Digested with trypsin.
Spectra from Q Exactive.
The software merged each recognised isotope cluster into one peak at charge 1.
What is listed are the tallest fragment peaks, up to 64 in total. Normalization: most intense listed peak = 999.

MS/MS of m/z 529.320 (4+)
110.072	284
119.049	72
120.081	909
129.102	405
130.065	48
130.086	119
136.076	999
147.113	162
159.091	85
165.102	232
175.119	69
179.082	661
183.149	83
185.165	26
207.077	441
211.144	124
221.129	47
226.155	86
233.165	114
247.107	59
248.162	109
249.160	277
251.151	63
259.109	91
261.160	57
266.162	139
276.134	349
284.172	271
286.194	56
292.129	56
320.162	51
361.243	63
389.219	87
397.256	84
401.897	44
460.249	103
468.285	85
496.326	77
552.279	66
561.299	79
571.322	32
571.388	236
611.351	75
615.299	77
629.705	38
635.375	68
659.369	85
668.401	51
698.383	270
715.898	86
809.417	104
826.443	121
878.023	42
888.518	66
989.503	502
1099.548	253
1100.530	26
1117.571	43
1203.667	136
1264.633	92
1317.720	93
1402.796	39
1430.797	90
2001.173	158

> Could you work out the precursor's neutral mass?
2113.251 Da = 4 × (m/z − 1.00728).

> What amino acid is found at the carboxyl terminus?
K, lysine.

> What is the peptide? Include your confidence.
IPKEELDKILHNIPLLTK (confidence 99%)

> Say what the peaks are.
H immonium 110.072; y1-H2O 129.102; y1-NH3 130.086; y1 147.113; a2 183.149; b2 211.144; y2 248.162; y5^2+ 286.194; y3 361.243; b4 468.285; y5 571.388; y16^3+ 635.375; b12^2+ 715.898; y15^2+ 888.518; a12 1402.796; b12 1430.797; y17 2001.173

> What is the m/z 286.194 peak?
The ion observed at m/z 286.194 is y5^2+. It represents the last 5 residues (PLLTK), charge 2+.